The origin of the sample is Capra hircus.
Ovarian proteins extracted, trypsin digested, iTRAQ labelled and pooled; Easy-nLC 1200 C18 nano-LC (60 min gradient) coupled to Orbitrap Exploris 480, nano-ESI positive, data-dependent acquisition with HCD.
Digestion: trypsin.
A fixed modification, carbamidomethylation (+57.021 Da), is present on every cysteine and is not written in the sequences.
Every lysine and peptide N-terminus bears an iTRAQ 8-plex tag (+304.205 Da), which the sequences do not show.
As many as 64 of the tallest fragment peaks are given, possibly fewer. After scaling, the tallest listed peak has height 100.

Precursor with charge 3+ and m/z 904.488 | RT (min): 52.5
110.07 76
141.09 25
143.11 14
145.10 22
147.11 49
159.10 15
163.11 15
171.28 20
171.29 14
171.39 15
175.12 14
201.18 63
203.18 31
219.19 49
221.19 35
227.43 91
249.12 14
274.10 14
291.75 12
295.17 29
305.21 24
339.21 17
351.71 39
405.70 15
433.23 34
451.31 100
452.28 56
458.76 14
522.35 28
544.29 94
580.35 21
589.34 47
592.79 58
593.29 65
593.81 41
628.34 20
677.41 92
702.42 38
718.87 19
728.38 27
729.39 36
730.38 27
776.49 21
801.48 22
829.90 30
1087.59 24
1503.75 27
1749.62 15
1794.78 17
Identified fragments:
* 451.31 = y1
* 580.35 = y2
* 677.41 = y3
* 339.21 = y3++
* 452.28 = b1
* 589.34 = b2
* 295.17 = b2++
* 702.42 = b3
* 351.71 = b3++
* 801.48 = b4
* 458.76 = b5++
* 544.29 = b7++
* 730.38 = b11++
* 628.34 = b9-H2O++
* 249.12 = int. FT
* 110.07 = immonium H
* 305.21 = intact tag
First choice: FHLVDGNVSGEFTDLVPEK
Conf.: confident
Not ruled out: -
PTMs: only the fixed ones; Bonds covered: 10 of 18; Residues whose order the peaks leave open: G6-N7, V8-E11, F12-V16